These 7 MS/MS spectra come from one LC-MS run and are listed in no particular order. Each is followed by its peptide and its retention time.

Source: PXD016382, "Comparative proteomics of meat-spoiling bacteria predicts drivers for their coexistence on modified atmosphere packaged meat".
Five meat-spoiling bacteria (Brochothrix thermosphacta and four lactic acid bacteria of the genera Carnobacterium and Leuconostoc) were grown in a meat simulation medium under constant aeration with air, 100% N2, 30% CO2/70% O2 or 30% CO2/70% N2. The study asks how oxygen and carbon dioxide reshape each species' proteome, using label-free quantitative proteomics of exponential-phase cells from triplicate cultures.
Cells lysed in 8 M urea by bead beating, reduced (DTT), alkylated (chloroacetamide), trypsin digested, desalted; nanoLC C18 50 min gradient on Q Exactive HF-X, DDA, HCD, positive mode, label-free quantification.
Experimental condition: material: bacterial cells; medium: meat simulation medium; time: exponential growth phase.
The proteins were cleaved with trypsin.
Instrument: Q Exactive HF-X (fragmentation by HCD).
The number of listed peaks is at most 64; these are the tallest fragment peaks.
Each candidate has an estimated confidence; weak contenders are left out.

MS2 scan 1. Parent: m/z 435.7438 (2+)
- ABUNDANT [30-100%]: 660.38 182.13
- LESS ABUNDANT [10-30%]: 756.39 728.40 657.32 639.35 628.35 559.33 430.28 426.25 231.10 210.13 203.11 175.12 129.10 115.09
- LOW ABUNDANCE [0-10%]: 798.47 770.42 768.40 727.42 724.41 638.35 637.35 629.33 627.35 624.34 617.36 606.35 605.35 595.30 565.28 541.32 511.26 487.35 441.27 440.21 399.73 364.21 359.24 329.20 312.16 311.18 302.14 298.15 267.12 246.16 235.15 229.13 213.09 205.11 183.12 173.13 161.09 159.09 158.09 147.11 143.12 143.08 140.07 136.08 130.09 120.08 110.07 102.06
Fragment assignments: {"175.12": "y1", "246.16": "y2", "359.24": "y3", "430.28": "y4", "559.33": "y5", "660.38": "y6", "312.16": "b3", "158.09": "y1-NH3", "229.13": "y2-NH3", "541.32": "y5-H2O", "183.12": "a2", "302.14": "TEA internal", "102.06": "Imm-E"}
Peptide call: (-17.03)-QVTEALAR
Est. probability: 0.99
Not ruled out: -
tR = 30.3 min

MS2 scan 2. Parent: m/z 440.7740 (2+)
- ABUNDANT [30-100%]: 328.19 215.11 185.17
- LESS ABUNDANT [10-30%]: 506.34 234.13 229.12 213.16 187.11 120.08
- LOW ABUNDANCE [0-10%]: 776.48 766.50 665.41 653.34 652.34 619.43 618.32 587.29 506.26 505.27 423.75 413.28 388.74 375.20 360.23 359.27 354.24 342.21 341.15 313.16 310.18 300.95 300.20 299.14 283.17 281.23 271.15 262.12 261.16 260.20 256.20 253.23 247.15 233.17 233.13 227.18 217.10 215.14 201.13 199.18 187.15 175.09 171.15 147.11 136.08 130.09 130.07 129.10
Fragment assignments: {"147.11": "y1", "260.20": "y2", "359.27": "y3", "506.34": "y4", "619.43": "y5", "766.50": "y6", "262.12": "b2", "375.20": "b3", "129.10": "y1-H2O", "130.09": "y1-NH3", "234.13": "a2", "120.08": "Imm-F"}
Peptide call: NFLFVLK
Est. probability: 0.99
Not ruled out: -
tR = 58.2 min

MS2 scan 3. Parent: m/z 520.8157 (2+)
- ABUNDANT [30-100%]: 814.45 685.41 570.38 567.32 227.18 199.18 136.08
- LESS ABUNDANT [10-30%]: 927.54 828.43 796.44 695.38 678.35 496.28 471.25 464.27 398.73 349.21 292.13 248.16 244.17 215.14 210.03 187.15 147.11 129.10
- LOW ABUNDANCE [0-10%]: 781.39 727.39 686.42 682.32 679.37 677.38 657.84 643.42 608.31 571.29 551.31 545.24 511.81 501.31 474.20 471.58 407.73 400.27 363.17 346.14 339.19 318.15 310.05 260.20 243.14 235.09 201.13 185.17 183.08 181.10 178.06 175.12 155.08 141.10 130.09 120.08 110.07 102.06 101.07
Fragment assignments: {"147.11": "y1", "244.17": "y2", "400.27": "y3", "570.38": "y5", "685.41": "y6", "814.45": "y7", "407.73": "y7^2+", "927.54": "y8", "464.27": "y8^2+", "227.18": "b2", "471.25": "b4", "129.10": "y1-H2O", "130.09": "y1-NH3", "796.44": "y7-H2O", "398.73": "y7-H2O^2+", "199.18": "a2", "511.81": "p-H2O^2+", "215.14": "LE-CO internal", "243.14": "LE internal", "102.06": "Imm-E"}
Peptide call: LLEDGLRPK
Est. probability: 0.99
Not ruled out: -
tR = 35.6 min

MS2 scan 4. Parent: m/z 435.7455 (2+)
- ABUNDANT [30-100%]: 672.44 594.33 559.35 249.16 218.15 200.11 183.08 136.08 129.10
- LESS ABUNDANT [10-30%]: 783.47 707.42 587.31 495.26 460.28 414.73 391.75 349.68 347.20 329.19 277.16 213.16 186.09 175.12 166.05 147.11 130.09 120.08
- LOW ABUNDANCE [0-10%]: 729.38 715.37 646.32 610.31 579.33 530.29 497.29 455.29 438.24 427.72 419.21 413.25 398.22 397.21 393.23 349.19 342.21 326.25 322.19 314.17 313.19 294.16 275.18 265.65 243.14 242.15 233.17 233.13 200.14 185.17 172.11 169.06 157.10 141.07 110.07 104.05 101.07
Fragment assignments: {"147.11": "y1", "218.15": "y2", "275.18": "y3", "438.24": "y4", "495.26": "y5", "594.33": "y6", "707.42": "y7", "277.16": "b2", "129.10": "y1-H2O", "130.09": "y1-NH3", "200.14": "y2-H2O", "249.16": "a2", "136.08": "Imm-Y"}
Peptide call: YLVGYGAK
Est. probability: 0.99
Not ruled out: -
tR = 36.7 min

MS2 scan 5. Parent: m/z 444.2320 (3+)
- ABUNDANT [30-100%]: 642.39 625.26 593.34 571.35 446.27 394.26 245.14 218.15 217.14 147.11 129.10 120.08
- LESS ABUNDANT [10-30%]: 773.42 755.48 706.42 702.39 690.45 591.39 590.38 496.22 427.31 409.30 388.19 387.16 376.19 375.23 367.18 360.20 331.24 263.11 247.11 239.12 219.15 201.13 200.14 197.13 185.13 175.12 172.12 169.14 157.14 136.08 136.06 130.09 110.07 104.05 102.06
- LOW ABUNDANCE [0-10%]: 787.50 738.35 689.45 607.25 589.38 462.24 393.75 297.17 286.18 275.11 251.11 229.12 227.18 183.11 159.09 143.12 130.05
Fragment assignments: {"147.11": "y1", "218.15": "y2", "331.24": "y3", "446.27": "y4", "593.34": "y5", "297.17": "y5^2+", "706.42": "y6", "239.12": "b2", "367.18": "b3", "496.22": "b4", "625.26": "b5", "738.35": "b6", "129.10": "y1-H2O", "130.09": "y1-NH3", "200.14": "y2-H2O", "201.13": "y2-NH3", "607.25": "b5-H2O", "376.19": "IFD internal", "387.16": "QEE internal", "102.06": "Imm-E", "110.07": "Imm-H", "120.08": "Imm-F"}
Peptide call: THQEEIFDIAK
Est. probability: 0.99
Not ruled out: -
tR = 43.7 min

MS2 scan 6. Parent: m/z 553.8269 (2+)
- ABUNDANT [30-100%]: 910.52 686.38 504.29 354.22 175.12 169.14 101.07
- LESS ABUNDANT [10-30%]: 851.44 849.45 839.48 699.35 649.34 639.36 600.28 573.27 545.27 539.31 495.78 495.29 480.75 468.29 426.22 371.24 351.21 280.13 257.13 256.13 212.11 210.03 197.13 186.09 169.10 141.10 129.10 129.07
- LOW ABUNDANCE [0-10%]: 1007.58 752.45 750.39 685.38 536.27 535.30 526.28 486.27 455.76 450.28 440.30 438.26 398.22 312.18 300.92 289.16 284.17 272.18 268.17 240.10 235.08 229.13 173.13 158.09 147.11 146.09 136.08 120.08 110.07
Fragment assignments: {"147.11": "y1", "284.17": "y2", "398.22": "y3", "526.28": "y4", "639.36": "y5", "752.45": "y6", "839.48": "y7", "910.52": "y8", "455.76": "y8^2+", "1007.58": "y9", "504.29": "y9^2+", "197.13": "b2", "268.17": "b3", "468.29": "b5", "129.10": "y1-H2O", "495.29": "y9-H2O^2+", "495.78": "y9-NH3^2+", "450.28": "b5-H2O", "169.14": "a2", "256.13": "PAS internal", "101.07": "Imm-Q", "110.07": "Imm-H"}
Peptide call: VPASILQNHK
Est. probability: 0.99
Not ruled out: -
Another precursor seems to contribute: AGQYFINHR (2+, m/z 553.29): b2 129.07, y1 175.12, b3 257.13, y2 312.18, y3 426.22, y4 539.31, y5 686.38, y6 849.45
tR = 32.3 min

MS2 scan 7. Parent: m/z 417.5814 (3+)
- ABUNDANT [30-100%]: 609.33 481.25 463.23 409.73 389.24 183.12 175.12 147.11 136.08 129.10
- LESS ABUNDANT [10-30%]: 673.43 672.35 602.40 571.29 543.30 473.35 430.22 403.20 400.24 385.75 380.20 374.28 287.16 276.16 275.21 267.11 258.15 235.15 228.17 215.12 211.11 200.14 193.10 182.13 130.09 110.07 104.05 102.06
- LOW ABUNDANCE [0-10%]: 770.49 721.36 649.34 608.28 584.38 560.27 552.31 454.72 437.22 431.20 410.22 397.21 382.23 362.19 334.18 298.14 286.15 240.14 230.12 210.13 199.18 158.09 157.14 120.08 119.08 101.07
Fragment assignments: {"147.11": "y1", "275.21": "y2", "374.28": "y3", "473.35": "y4", "602.40": "y5", "673.43": "y6", "770.49": "y7", "385.75": "y7^2+", "267.11": "b2", "380.20": "b3", "481.25": "b4", "649.34": "b6", "129.10": "y1-H2O", "130.09": "y1-NH3", "584.38": "y5-H2O", "362.19": "b3-H2O", "463.23": "b4-H2O", "298.14": "PAE internal", "397.21": "PAEV internal", "102.06": "Imm-E", "110.07": "Imm-H"}
Peptide call: HELTPAEVVKK
Est. probability: 0.99
Not ruled out: -
tR = 30.1 min